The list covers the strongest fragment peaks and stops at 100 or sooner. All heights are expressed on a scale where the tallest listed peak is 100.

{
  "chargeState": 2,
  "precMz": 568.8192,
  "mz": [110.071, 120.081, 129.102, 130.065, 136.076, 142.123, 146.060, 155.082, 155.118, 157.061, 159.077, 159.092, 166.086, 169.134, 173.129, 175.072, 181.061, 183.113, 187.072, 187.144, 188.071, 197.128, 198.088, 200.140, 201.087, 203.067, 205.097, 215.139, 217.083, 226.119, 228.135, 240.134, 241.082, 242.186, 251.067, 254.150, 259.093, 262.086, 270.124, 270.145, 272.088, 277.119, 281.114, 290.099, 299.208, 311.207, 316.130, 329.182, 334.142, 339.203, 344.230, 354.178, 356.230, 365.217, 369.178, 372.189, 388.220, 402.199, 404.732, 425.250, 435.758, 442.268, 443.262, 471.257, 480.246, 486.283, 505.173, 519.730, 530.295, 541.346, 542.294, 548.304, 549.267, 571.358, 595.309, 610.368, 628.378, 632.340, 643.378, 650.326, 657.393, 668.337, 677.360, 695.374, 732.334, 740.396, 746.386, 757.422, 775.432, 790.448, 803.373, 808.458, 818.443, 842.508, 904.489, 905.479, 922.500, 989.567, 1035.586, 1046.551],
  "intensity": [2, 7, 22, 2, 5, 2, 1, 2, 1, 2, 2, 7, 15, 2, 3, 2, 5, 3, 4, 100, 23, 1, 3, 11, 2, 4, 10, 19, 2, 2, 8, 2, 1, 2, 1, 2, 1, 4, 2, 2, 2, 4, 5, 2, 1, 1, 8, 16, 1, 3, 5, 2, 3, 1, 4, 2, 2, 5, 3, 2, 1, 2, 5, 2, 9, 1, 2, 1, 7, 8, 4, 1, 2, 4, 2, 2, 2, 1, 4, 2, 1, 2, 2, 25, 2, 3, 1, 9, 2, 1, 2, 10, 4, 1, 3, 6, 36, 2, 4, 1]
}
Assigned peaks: 166.086 y1; 480.246 y4; 695.374 y6; 808.458 y7; 404.732 y7^2; 922.500 y8; 1035.586 y9; 215.139 b2; 329.182 b3; 442.268 b4; 657.393 b6; 842.508 b8; 486.283 b9^2; 277.119 y2-18; 334.142 y3-18; 549.267 y5-18; 677.360 y6-18; 790.448 y7-18; 904.489 y8-18; 905.479 y8-17; 197.128 b2-18; 187.144 a2; 159.077 int GE-28; 187.072 int GE; 200.140 int IN-28; 228.135 int IN; 242.186 int LK; 344.230 int KSK; 356.230 int NLK; 402.199 int SKGE; 443.262 int NLKS; 120.081 immonium F
Proposed sequence: TINLKSKGEF
Assignment confidence: high, 99%
Other candidates: none close
Elemental formula: C51H85N13O16
Theoretical neutral mass: 1135.6237 Da
Precursor mass error: +0.1 ppm
Share of listed intensity explained: 58%
Bond coverage: 7 of 9
Protein match: Galectin (lec-12, Q5ZR27)
Neutral mass: 1135.624 Da

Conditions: Origin (species): Caenorhabditis elegans. The sample: strain: syp-4::ha(ie29); gfp::cosa-1(meIs8); genotype: HA-tagged SYP-4, GFP-tagged COSA-1; material: meiotic nuclei from germline; time: young adult (48 hours after L1); medium: peptone-enriched nematode growth medium with E. coli OP50; treatment: bait: anti-HA antibody (SYP-4::HA); extract: anti-HA immunoprecipitation, in-gel digestion. Proteins were subjected to digestion with chymotrypsin.